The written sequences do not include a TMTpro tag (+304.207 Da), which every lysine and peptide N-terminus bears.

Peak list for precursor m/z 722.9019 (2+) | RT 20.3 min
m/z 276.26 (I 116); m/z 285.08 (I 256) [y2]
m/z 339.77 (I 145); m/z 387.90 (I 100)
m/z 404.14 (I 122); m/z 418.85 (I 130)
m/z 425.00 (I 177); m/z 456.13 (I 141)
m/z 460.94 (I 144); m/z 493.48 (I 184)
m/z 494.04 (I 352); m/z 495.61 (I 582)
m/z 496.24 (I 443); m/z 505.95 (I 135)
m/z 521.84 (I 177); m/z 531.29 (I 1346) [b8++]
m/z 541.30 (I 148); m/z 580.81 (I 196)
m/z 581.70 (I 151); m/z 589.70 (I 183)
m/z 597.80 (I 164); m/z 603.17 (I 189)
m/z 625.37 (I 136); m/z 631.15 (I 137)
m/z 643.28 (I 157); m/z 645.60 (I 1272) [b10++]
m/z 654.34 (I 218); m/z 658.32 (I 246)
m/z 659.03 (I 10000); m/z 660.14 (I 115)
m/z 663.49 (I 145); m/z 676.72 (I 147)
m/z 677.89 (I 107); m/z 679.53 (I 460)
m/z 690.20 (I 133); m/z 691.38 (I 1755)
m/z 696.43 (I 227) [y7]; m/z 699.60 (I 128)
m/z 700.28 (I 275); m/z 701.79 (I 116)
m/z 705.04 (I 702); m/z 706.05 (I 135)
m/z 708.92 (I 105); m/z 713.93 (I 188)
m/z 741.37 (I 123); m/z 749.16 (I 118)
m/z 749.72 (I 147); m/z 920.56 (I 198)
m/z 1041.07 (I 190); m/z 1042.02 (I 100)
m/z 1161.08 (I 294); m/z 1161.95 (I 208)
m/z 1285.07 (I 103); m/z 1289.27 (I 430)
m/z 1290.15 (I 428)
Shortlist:
1) VHHAVAAAVEH	99%
Mods: only the fixed ones
Monoisotopic mass: 1443.7907 Da
Explained intensity: 12%
Cleavages seen: 4 of 10
Residues whose order the peaks leave open: V1-A4, V5-A8

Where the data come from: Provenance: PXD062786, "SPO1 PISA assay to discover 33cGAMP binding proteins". Sample: Bacillus phage SPO1. Sample conditions: material: phage-infected cell lysate; extract: soluble protein after heat treatment (PISA); multiplexed conditions: buffer control, 3′3′-cGAMP 200 µM, 3′3′-cGG 200 µM; heat gradient 48–58 °C. Protein digestion was performed with trypsin. Fragmentation: CID; instrument: Orbitrap Eclipse. Fragment tolerance: 0.5 m/z.